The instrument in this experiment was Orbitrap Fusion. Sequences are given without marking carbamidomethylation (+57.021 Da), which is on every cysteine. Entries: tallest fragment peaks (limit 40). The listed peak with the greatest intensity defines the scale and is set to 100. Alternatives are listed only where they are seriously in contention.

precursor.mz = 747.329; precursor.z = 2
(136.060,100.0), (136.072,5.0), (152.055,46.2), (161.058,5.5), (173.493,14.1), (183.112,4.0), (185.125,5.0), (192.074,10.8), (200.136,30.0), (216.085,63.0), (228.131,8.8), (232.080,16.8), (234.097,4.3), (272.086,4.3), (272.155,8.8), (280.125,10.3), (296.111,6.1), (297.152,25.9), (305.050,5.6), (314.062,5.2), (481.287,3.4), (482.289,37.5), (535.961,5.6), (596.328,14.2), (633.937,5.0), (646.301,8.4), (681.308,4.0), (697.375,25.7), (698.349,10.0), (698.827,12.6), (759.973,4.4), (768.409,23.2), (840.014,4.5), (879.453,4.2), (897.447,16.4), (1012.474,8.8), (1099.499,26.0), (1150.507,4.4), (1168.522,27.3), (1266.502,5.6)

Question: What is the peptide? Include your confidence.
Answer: NLS(+79.97)SDEATNPISR(+10.01)
Assignment confidence: very high

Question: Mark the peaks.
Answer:
- y1, 185.125
- y2, 272.155
- y4, 482.289
- y5, 596.328
- y6, 697.375
- y7, 768.409
- y8, 897.447
- y9, 1012.474
- y10, 1099.499
- y11, 1266.502
- b2, 228.131
- y11-H3PO4, 1168.522
- b3-H3PO4, 297.152
- a2, 200.136

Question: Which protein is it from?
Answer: FMR1-interacting protein NUFIP2 (NUFIP2, Q7Z417), residues 110 to 122.

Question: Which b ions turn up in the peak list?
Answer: b2.

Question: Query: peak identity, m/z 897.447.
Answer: At m/z 897.447 the ion is y8, which denotes the last 8 residues (EATNPISR), charge 1+.